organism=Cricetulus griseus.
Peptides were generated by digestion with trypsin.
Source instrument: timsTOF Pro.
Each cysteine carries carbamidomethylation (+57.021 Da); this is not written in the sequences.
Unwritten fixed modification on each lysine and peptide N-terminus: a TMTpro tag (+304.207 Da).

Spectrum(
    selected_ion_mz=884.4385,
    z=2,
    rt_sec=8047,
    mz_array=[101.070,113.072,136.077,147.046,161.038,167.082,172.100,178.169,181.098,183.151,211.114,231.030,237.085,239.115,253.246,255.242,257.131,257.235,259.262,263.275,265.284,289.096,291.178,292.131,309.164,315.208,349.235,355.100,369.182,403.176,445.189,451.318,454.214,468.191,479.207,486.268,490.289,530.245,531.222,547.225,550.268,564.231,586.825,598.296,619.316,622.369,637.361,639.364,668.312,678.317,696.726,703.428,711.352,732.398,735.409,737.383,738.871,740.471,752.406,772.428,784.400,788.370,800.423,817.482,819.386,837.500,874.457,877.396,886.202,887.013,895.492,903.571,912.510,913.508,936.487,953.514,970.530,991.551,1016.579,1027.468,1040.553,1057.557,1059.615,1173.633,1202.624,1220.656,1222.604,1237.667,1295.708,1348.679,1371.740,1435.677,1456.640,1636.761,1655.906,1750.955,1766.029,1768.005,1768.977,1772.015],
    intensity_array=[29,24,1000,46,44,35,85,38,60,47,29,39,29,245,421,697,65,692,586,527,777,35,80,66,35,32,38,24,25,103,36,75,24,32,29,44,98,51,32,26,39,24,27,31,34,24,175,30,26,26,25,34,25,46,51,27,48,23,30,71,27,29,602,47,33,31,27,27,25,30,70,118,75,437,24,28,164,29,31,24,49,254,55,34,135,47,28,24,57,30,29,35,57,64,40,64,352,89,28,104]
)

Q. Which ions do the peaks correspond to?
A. 292.131 [y2 +CI], 490.289 [b2 +NA], 637.361 [b3 +F], 800.423 [b4 +Y], 913.508 [b5 +I], 970.530 [b6 +G], 1057.557 [b7 +S], 1348.679 [b9 +YQ], 1636.761 [b11 +QC], 531.222 [y4-NH3], 895.492 [b5-H2O], 1202.624 [b8-H2O], 772.428 [a4], 101.070 [imm. Q], 136.077 [imm. Y]

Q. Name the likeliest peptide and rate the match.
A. NAFYIGSYQQCI - almost certain

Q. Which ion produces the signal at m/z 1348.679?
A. m/z 1348.679 is due to b9, that is, the first 9 residues (NAFYIGSYQ), charge 1+.